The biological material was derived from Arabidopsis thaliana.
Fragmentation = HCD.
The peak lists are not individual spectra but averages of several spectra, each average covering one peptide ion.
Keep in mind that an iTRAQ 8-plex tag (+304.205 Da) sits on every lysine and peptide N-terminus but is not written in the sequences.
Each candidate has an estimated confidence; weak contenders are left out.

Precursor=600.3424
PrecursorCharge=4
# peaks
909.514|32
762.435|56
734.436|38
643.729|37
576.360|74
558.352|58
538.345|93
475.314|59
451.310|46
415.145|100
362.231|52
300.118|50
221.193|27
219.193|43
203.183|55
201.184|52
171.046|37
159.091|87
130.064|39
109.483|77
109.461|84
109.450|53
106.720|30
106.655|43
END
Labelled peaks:
159.091 Imm-W
300.118 int PSD
362.231 b1+
415.145 int PSDD
451.310 y1+
475.314 b2+
538.345 y2+
558.352 b3-H2O+
576.360 b3+
734.436 a4+
762.435 b4+
Peptide candidates: {"GLTWFIPSDDPTLISK": 0.90}
Modifications: only the fixed ones; Elemental formula: C98[13C]14H176N24[15N]2O31; Monoisotopic mass: 2397.3405 Da; Bond coverage: 6 of 15; Order taken from the database: F5-I14